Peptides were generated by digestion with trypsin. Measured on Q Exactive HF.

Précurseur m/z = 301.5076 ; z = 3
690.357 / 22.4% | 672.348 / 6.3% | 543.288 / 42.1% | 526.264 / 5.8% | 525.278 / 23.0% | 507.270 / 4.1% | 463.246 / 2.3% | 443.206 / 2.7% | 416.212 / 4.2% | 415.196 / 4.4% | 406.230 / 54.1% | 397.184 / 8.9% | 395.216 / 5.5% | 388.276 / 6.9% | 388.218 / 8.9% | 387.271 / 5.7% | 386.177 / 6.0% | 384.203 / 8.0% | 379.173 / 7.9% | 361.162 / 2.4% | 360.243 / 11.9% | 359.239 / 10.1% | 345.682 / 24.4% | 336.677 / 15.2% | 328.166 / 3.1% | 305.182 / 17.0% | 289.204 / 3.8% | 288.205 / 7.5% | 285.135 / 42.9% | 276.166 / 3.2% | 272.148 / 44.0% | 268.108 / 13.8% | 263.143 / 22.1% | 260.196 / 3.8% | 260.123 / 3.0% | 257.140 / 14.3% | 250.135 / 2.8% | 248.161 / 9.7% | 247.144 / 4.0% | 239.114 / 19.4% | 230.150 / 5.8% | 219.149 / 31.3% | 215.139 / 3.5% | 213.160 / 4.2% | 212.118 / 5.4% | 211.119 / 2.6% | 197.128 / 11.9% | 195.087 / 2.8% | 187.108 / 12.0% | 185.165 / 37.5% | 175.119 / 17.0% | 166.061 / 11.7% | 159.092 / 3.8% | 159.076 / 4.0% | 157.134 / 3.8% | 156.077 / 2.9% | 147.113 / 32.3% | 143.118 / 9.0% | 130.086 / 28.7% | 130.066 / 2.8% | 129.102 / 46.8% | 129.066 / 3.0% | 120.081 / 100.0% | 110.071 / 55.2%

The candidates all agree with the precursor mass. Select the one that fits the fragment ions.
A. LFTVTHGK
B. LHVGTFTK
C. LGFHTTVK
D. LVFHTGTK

(D)
b and y ion matches: 2 for A, 3 for B, 2 for C and 10 for D.

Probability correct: 99%
Peaks accounted for:
- 110.07: imm H
- 120.08: imm F
- 129.10: y1-H2O
- 130.09: y1-NH3
- 147.11: y1
- 159.08: int TG
- 185.17: a2
- 211.12: int HT-CO
- 213.16: b2
- 219.15: int VF-CO
- 230.15: y2-H2O
- 239.11: int HT
- 247.14: int VF
- 248.16: y2
- 257.14: int FH-CO
- 260.12: int TGT
- 263.14: y5-H2O^2+
- 272.15: y5^2+
- 285.14: int FH
- 305.18: y3
- 336.68: y6-H2O^2+
- 345.68: y6^2+
- 384.20: int VFH
- 388.22: y4-H2O
- 395.22: y7^2+
- 397.18: int HTGT
- 406.23: y4
- 443.21: int FHTG
- 525.28: y5-H2O
- 526.26: y5-NH3
- 543.29: y5
- 672.35: y6-H2O
- 690.36: y6